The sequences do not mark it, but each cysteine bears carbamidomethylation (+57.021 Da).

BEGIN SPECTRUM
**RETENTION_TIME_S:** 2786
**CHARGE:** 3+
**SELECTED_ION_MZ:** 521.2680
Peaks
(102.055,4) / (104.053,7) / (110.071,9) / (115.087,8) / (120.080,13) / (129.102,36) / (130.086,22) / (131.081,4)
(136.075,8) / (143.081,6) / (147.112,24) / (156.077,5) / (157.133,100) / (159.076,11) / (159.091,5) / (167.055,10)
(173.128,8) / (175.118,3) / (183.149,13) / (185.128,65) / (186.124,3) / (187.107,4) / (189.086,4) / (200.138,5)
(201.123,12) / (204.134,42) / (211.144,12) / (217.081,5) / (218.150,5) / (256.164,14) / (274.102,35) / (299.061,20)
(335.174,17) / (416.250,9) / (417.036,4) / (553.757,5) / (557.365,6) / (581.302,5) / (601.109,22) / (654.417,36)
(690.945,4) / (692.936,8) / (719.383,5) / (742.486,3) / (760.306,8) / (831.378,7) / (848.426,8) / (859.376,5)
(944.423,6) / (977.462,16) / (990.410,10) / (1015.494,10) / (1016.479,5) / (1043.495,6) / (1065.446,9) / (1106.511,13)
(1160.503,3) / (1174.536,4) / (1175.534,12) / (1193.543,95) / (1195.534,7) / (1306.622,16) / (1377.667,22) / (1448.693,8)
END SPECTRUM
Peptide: LAALSEEEREVMGK - 99%
Theoretical neutral mass: 1560.7818 Da
Explained intensity: 64%
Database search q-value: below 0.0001
Neutral mass: 1560.782 Da
Assignments:
imm(E)	102.055
imm(M)	104.053
int. AA-CO	115.087
y1-H2O	129.102
y1-NH3	130.086
int. AA	143.081
y1	147.112
a2	157.133
int. LS-CO	173.128
b2	185.128
y2-H2O	186.124
y2-NH3	187.107
int. SE-CO	189.086
int. LS	201.123
y2	204.134
int. SE	217.081
b3	256.164
y3	335.174
y9++	553.757
y6	719.383
y7	848.426
y8	977.462
y9	1106.511
y10-H2O	1175.534
y10	1193.543
y11	1306.622
y12	1377.667
y13	1448.693

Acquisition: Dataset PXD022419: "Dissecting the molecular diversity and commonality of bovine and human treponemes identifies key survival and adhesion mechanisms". The sample: material: cell pellet. Proteolysis was carried out with trypsin. Data were collected on Q Exactive.